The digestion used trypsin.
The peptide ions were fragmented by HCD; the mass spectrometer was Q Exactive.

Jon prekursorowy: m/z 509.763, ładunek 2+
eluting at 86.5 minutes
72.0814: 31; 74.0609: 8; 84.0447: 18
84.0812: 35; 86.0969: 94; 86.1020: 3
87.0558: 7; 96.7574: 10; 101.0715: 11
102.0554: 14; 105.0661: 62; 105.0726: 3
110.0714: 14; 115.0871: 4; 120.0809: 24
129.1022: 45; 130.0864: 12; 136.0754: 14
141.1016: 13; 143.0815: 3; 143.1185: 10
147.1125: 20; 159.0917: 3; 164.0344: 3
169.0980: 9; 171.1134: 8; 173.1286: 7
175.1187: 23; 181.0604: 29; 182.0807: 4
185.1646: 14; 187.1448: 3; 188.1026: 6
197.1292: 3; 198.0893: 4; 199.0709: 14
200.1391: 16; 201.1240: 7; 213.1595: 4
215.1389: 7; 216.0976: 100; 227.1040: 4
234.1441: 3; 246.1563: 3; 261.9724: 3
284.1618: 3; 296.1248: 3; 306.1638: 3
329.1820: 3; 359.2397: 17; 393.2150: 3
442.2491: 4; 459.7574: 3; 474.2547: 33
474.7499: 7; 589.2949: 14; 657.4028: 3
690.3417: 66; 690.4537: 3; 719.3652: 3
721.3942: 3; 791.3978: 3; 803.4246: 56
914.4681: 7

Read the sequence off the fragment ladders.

Precursor (2+) at m/z 509.763: neutral mass 1017.511 Da.

y series, C-terminal end first, starting from the mass of water plus a proton (19.018):
y1 175.1187: +156.1009 = R
y2 246.1563: +71.0376 = A
y3 359.2397: +113.0834 = L/I
y5 589.2949: +230.0552 = maybe D + D
y6 690.3417: +101.0468 = T
y7 803.4246: +113.0829 = L/I
From the final y ion to the full peptide (MH+): 215.09 = possibly N + T, or Q + S

Series: b; read from: N-terminus; start: a proton (1.007):
b2 216.0976: +215.0903 = possibly N + T, or Q + S
b3 329.1820: +113.0844 = L/I

Putting the steps together: [215.0903 Da]LT[230.0552 Da]LAR. This is not a full sequence. L = Leu or Ile.

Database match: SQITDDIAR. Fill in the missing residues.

SQ accounts for the 215.0903 gap (calc. 215.091).
DD accounts for the 230.0552 gap (calc. 230.054).
Total: 1017.509 Da calculated, 1017.511 Da from the precursor.

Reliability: almost certain
Ions assigned: y1 = 175.1187, y2 = 246.1563, y3 = 359.2397, y5 = 589.2949, y6 = 690.3417, y7 = 803.4246, b2 = 216.0976, b3 = 329.1820, y7-H2O 2+ = 393.2150, b2-H2O = 198.0893, b2-NH3 = 199.0709, a2 = 188.1026, internal IT-CO = 187.1448, internal IT-H2O = 197.1292, internal IT = 215.1389, imm. T = 74.0609, imm. Q-NH3 = 84.0447, imm. L/I = 86.0969, imm. Q = 101.0715